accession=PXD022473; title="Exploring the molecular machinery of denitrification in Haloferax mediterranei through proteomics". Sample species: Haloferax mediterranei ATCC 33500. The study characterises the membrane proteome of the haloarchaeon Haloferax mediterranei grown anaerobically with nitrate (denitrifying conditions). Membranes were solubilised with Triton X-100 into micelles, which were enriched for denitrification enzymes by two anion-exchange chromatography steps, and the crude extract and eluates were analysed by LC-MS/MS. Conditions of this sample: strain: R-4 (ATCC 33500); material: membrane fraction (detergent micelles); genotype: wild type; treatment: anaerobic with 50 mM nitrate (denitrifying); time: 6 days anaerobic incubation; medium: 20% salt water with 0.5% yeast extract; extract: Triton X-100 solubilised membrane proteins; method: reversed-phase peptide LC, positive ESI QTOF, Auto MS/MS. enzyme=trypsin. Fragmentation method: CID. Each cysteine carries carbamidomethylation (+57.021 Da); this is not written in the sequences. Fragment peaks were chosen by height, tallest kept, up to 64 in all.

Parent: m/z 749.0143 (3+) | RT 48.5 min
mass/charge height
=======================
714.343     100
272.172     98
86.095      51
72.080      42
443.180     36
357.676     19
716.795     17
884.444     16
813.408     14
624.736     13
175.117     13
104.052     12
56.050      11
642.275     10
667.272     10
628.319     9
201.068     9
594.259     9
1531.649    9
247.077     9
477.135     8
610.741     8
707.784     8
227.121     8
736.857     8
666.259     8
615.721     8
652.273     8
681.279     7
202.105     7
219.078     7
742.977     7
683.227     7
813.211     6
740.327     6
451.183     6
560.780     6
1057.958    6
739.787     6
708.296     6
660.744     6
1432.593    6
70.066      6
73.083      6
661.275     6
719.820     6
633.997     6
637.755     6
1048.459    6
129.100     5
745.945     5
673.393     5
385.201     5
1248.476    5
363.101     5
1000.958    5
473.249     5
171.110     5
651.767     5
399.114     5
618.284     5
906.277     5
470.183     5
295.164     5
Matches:
1) MDDDGEQDDKVIAVPTEDPR: 0.90
Theoretical neutral mass: 2243.9852 Da | Error: +16.0 ppm | Share of listed intensity explained: 68% | Bonds covered: 9 of 19 | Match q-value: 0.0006 | Observed mass: 2244.021 Da
Explained peaks: 70.066 is Imm-P, 72.080 is Imm-V, 73.083 is Imm-V M+1, 86.095 is Imm-L/I, 104.052 is Imm-M, 175.117 is y1, 219.078 is a2, 247.077 is b2, 272.172 is y2, 357.676 is y6(2+), 443.180 is PTED internal, 477.135 is b4, 615.721 is b11-18(2+), 624.736 is b11(2+), 681.279 is b12(2+), 707.784 is b13-18(2+), 708.296 is b13-17(2+), 714.343 is y6, 716.795 is b13(2+), 813.408 is y7, 884.444 is y8, 906.277 is b8, 1048.459 is y19-18(2+), 1248.476 is b11, 1432.593 is b13, 1531.649 is b14